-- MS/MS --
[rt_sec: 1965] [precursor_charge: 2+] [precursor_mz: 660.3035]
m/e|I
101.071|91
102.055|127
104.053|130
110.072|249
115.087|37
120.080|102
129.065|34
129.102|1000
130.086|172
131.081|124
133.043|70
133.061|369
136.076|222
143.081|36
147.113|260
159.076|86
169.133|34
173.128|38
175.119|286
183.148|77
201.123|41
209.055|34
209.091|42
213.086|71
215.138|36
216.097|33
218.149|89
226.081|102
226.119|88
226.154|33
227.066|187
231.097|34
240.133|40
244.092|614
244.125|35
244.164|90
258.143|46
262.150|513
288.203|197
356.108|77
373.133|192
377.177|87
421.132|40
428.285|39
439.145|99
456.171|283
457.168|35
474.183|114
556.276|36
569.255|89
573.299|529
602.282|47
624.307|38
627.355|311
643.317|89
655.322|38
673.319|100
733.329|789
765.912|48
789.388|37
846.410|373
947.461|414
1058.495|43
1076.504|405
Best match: DQETIC(+57.02)PVDSR
Assignment confidence: strong, 90%
PTMs: carbamidomethylation on C6 | Monoisotopic mass: 1318.5823 Da | Mass error: +7.7 ppm | Matched intensity: 55% | Backbone bonds with an ion: 8 of 10 | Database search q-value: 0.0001 | Protein match: Isoleucine--tRNA ligase, cytoplasmic (100119155, A0A7M7GD49) | Protein positions: 345-355 | Species: Nasonia vitripennis | Order not shown by the fragments: D1-Q2, P7-V8
Marked peaks: 733.33 (y(6)); 244.09 (b(2)); 573.30 (y(5)); 262.15 (y(2)); 947.46 (y(8)); 1076.50 (y(9)); 846.41 (y(7)); 175.12 (y(1)); 456.17 (b(4)-H2O); 373.13 (b(3)); 227.07 (b(2)-NH3); 102.06 (E immonium); 474.18 (b(4)); 226.08 (b(2)-H2O); 101.07 (Q immonium); 569.26 (b(5)-H2O); 377.18 (y(3)); 356.11 (b(3)-NH3); 213.09 (int ET-H2O); 133.04 (C(cam) immonium); 1058.50 (y(9)-H2O); 556.28 (y(5)-NH3); 215.14 (int TI); 231.10 (int ET); 216.10 (a(2))

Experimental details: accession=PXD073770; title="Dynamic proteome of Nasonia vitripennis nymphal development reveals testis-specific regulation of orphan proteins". The sample material stems from Nasonia vitripennis. Enzyme: trypsin. For these measurements the instrument was Q Exactive HF.